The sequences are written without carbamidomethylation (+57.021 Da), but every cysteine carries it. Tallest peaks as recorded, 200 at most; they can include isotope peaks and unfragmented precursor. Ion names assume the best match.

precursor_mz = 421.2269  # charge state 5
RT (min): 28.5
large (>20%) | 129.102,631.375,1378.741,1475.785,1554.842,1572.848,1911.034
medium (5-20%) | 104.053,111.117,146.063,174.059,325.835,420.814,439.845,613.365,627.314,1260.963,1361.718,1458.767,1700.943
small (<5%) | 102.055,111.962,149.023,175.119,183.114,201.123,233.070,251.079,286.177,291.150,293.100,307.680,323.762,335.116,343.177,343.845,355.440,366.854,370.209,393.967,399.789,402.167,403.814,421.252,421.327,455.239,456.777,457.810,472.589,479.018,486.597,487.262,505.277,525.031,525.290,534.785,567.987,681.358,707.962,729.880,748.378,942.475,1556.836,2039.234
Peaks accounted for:
- 102.055: Imm-E
- 104.053: Imm-M
- 146.063: a1
- 174.059: b1
- 175.119: y1
- 307.680: y5-NH3++
- 402.167: b3
- 534.785: y9++
- 613.365: y5-H2O
- 627.314: b5
- 631.375: y5
- 681.358: y12-NH3++
- 729.880: y13-NH3++
- 1361.718: y12-NH3
- 1378.741: y12
- 1458.767: y13-NH3
- 1475.785: y13
- 1554.842: y14-H2O
- 1572.848: y14
- 1700.943: y15
- 1911.034: y17-H2O
Candidate: [+42.0106]-MEVKPPPGRPQPDSGRRR (90%)
Modified residues: acetylation on the N-terminus | Calculated monoisotopic mass: 2101.0963 Da | Share of listed intensity explained: 67% | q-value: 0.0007 | Observed mass: 2101.098 Da

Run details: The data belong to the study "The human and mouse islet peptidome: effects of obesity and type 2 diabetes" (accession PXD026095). The study covers Homo sapiens and Mus musculus. The study characterises the peptidome of human and mouse pancreatic islets and how obesity and type 2 diabetes affect it, including how much GLP-1 islets make. Islets from high fat diet and chow-fed mice and from nondiabetic and type 2 diabetic donors were compared, together with sorted mouse alpha, beta and delta cells, mouse islet incubation supernatants and plasma from diabetic and control subjects. Islet or cell lysis in guanidine HCl, organic solvent precipitation, Oasis PRiME HLB µElution SPE, reduction and alkylation of lysates; nano LC-ESI positive on Q Exactive Plus, top-10 DDA plus targeted product ion scans; PEAKS search. These are peptides measured without any protease digest.